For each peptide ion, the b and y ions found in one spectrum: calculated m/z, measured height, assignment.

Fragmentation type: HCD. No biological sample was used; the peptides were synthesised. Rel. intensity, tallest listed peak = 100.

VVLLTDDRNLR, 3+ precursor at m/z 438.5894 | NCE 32
175.119  34 [y1]
199.144  13 [b2]
279.677  13 [y4^2]
288.203  2 [y2]
337.191  20 [y5^2]
394.704  2 [y6^2]
402.246  3 [y3]
445.228  9 [y7^2]
501.770  26 [y8^2]
558.312  100 [y9^2]
607.846  25 [y10^2]
889.449  2 [y7]

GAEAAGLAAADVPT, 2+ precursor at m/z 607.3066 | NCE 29
120.066  3 [y1]
129.066  3 [b2]
217.118  100 [y2]
258.108  7 [b3]
316.187  2 [y3]
329.146  7 [b4]
400.183  4 [b5]
457.204  3 [b6]
570.288  9 [b7]
641.325  8 [b8]
712.362  6 [b9]
783.400  3 [b10]
898.427  6 [b11]
997.495  3 [b12]

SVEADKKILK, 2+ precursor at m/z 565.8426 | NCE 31
147.113  60 [y1]
187.108  72 [b2]
260.197  22 [y2]
316.150  20 [b3]
373.281  6 [y3]
387.187  8 [b4]
408.271  12 [y7^2]
436.248  3 [b8^2]
472.792  71 [y8^2]
492.790  6 [b9^2]
501.376  12 [y4]
502.214  6 [b5]
522.327  18 [y9^2]
629.471  18 [y5]
630.309  3 [b6]
744.498  23 [y6]
758.404  15 [b7]
815.535  45 [y7]
871.488  23 [b8]
944.578  100 [y8]
984.572  26 [b9]

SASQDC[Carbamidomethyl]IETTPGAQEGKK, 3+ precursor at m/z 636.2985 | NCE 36
147.113  7 [y1]
159.076  29 [b2]
246.108  2 [b3]
275.208  1 [y2]
332.229  8 [y3]
374.167  1 [b4]
407.725  37 [y8^2]
458.248  1 [y9^2]
461.272  9 [y4]
489.194  4 [b5]
573.293  2 [y11^2]
589.330  5 [y5]
649.225  3 [b6]
660.367  6 [y6]
709.851  1 [y13^2]
717.389  23 [y7]
762.309  2 [b7]
767.364  2 [y14^2]
814.442  100 [y8]
874.910  1 [y16^2]
891.351  1 [b8]
915.489  13 [y9]
1016.537  14 [y10]
1145.580  13 [y11]
1258.664  4 [y12]
1533.721  1 [y14]

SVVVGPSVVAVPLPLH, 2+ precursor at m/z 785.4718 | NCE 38
156.077  57 [y1]
187.108  86 [b2]
269.161  7 [y2]
286.176  54 [b3]
366.214  100 [y3]
385.245  3 [b4]
442.266  1 [b5]
479.298  4 [y4]
539.319  1 [b6]
576.350  34 [y5]
675.419  4 [y6]
746.456  3 [y7]
845.524  4 [y8]
1128.678  2 [y11]
1185.699  3 [y12]

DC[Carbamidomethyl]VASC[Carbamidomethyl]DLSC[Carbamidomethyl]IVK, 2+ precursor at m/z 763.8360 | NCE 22
147.113  19 [y1]
246.181  12 [y2]
276.065  54 [b2]
375.133  59 [b3]
446.170  45 [b4]
519.296  10 [y4]
533.202  15 [b5]
606.328  22 [y5]
626.307  15 [y11^2]
719.412  8 [y6]
834.439  16 [y7]
921.344  4 [b8]
994.470  39 [y8]
1008.376  3 [b9]
1081.502  88 [y9]
1152.539  100 [y10]
1251.607  29 [y11]
1281.491  4 [b11]
1380.559  4 [b12]

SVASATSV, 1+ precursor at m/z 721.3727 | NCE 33
187.108  100 [b2]
205.118  36 [y2]
258.145  68 [b3]
306.166  28 [y3]
345.177  40 [b4]
416.214  10 [b5]
464.235  5 [y5]
517.262  30 [b6]

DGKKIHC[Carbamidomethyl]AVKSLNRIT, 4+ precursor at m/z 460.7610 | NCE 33
120.066  17 [y1]
173.056  6 [b2]
233.150  4 [y2]
301.151  3 [b3]
308.692  4 [y5^2]
340.198  31 [b6^2]
352.208  3 [y6^2]
387.885  6 [y10^3]
389.251  10 [y3]
408.889  11 [b11^3]
416.256  11 [y7^2]
420.213  10 [b7^2]
429.246  3 [b4]
433.571  15 [y11^3]
446.583  4 [b12^3]
455.732  35 [b8^2]
465.790  7 [y8^2]
471.266  16 [y12^3]
501.309  13 [y9^2]
503.294  100 [y4]
505.266  31 [b9^2]
513.964  35 [y13^3]
536.631  13 [b14^3]
542.330  8 [b5]
556.663  11 [y14^3]
569.313  13 [b10^2]
574.326  5 [b15^3]
575.670  18 [y15^3]
581.324  54 [y10^2]
612.830  7 [b11^2]
616.378  45 [y5]
649.854  21 [y11^2]
679.389  7 [b6]
703.410  78 [y6]
706.396  8 [y12^2]
770.443  8 [y13^2]
831.505  20 [y7]
910.456  3 [b8]
930.573  7 [y8]
1009.525  8 [b9]

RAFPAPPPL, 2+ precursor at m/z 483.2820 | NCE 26
132.102  1 [y1]
229.155  7 [y2]
236.637  1 [b4^2]
272.156  4 [b5^2]
320.682  28 [b6^2]
326.207  28 [y3]
369.208  5 [b7^2]
375.214  2 [b3]
423.260  39 [y4]
543.304  100 [b5]
640.357  18 [b6]
737.409  2 [b7]

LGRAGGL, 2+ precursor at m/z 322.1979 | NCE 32
132.102  13 [y1]
171.113  1 [b2]
189.123  6 [y2]
246.145  2 [y3]
317.182  3 [y4]
327.214  5 [b3]
398.251  1 [b4]
455.272  5 [b5]
473.283  4 [y5]
512.294  22 [b6]
530.305  100 [y6]